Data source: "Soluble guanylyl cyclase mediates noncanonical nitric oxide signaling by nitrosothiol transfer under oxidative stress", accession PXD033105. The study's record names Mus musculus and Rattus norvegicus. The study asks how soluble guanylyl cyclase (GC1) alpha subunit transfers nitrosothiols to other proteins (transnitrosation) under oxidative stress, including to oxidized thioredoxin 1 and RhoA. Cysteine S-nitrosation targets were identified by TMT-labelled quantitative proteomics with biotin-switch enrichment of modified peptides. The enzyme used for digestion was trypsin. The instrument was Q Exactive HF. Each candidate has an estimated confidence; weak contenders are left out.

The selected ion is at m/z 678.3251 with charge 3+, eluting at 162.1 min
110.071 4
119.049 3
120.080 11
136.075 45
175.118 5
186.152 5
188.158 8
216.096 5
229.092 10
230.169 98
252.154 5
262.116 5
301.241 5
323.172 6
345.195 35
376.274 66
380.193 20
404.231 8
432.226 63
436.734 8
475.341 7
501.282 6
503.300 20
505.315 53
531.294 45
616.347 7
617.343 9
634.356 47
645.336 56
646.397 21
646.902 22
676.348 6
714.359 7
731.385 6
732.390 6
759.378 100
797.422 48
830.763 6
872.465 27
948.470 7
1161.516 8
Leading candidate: (tmt)-DSVNNLC(mmts)SQYEEK(tmt) (confidence 99%)
Formula: C79[13C]8H139N19[15N]2O30S2; Calculated mass: 2031.9647 Da; Mass error: -5.5 ppm; Share of listed intensity explained: 81%; Backbone bonds with an ion: 10 of 12; Precursor neutral mass: 2031.953 Da
Peak annotations:
759.38  b5+
230.17  whole tag
376.27  y1+
432.23  b2+
645.34  b4+
505.32  y2+
797.42  y4+
634.36  y3+
136.08  Imm-Y
531.29  b3+
345.20  b1+
872.47  b6+
503.30  a3+
229.09  internal NN
617.34  a4+
404.23  a2+
616.35  y3-H2O+
731.39  a5+
216.10  internal SQ